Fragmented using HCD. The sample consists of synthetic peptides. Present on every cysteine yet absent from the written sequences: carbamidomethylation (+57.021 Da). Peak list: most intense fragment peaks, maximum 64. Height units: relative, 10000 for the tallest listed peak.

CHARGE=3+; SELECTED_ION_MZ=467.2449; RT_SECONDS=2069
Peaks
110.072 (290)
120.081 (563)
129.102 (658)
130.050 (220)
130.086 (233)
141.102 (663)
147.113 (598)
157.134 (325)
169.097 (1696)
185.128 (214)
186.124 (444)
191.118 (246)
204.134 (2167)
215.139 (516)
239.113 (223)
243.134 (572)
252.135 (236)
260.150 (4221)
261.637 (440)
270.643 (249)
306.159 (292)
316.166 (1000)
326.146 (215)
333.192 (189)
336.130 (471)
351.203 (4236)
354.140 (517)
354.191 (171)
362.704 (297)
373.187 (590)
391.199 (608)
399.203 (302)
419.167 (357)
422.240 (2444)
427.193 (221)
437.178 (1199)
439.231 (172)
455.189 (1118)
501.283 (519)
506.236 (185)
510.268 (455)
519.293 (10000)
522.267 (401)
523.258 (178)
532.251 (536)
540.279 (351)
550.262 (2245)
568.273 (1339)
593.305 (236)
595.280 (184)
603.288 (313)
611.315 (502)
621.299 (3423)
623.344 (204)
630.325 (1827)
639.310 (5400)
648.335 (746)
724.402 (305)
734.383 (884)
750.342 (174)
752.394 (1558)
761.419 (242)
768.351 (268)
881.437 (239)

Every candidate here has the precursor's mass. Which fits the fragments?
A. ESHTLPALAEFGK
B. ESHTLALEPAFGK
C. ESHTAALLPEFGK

B

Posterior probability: 99%
Interpreted peaks: immonium H (110.072), immonium F (120.081), y(1)-H2O (129.102), y(1)-NH3 (130.086), internal-PA-CO (141.102), y(1) (147.113), internal-LA-CO (157.134), internal-PA (169.097), internal-LA (185.128), y(2)-H2O (186.124), y(2) (204.134), internal-TL (215.139), internal-HT (239.113), internal-LE (243.134), y(5)^2 (260.150), internal-PAF (316.166), a(3) (326.146), y(3)-H2O (333.192), b(3)-H2O (336.130), y(3) (351.203), b(3) (354.140), internal-PAFG (373.187), y(4) (422.240), a(4) (427.193), b(4)-H2O (437.178), internal-SHTL (439.231), b(4) (455.189), y(5) (519.293), a(5) (540.279), b(5)-H2O (550.262), b(5) (568.273), a(6) (611.315), b(6)-H2O (621.299), y(6)-H2O (630.325), b(6) (639.310), y(6) (648.335), a(7) (724.402), b(7)-H2O (734.383), b(7) (752.394), y(7) (761.419), b(8) (881.437)